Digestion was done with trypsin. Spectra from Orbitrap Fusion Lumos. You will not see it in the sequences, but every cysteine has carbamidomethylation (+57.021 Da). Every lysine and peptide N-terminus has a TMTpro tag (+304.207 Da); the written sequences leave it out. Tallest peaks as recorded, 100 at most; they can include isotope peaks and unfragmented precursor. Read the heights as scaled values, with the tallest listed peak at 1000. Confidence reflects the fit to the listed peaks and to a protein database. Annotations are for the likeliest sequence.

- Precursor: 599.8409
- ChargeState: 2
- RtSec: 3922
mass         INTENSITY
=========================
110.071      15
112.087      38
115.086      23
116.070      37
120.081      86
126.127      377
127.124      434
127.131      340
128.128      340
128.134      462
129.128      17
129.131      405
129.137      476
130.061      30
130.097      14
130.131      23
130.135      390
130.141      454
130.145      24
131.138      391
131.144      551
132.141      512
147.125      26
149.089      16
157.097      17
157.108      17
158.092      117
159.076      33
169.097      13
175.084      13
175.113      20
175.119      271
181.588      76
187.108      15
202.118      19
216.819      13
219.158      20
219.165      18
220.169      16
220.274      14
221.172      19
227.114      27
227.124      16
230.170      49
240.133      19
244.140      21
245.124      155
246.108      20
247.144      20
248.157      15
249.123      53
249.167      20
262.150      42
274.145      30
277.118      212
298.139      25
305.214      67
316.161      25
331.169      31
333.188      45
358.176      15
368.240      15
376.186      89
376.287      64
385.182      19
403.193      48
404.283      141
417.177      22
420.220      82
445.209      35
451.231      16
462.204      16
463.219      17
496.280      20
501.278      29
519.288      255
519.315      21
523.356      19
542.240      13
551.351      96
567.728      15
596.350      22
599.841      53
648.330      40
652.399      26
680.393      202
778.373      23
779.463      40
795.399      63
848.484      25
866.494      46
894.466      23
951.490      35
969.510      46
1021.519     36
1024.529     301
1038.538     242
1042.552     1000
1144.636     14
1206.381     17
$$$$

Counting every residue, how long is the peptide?
Peptide length = 8 residues.

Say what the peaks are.
175.119 [y1+]; 262.150 [y2+]; 333.188 [y3+]; 420.220 [y4+]; 519.288 [y5+]; 648.330 [y6+]; 795.399 [y7+]; 404.283 [b1+]; 551.351 [b2+]; 680.393 [b3+]; 779.463 [b4+]; 866.494 [b5+]; 157.108 [y1-H2O+]; 158.092 [y1-NH3+]; 244.140 [y2-H2O+]; 245.124 [y2-NH3+]; 316.161 [y3-NH3+]; 403.193 [y4-NH3+]; 501.278 [y5-H2O+]; 778.373 [y7-NH3+]; 848.484 [b5-H2O+]; 376.287 [a1+]; 523.356 [a2+]; 652.399 [a3+]; 599.841 [precursor++]; 246.108 [int(SAS)]; 358.176 [int(FEV-H2O)]; 376.186 [int(FEV)]; 463.219 [int(FEVS)]; 112.087 [immonium R-NH3]; 120.081 [immonium F]; 305.214 [cleaved tag]; 126.127 [reporter ion]; 127.124 [reporter ion]; 127.131 [reporter ion]; 128.128 [reporter ion]; 128.134 [reporter ion]; 129.128 [reporter ion]; 129.131 [reporter ion]; 129.137 [reporter ion]; 130.131 [reporter ion]; 130.135 [reporter ion]; 130.141 [reporter ion]; 130.145 [reporter ion]; 131.138 [reporter ion]; 131.144 [reporter ion]; 132.141 [reporter ion]

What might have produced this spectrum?
VFEVSASR, near certain

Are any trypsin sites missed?
The peptide contains none.

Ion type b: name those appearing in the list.
b1, b2, b3, b4 and b5.

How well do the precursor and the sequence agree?
The calculated m/z comes out at 599.8412, for an error of -0.5 ppm.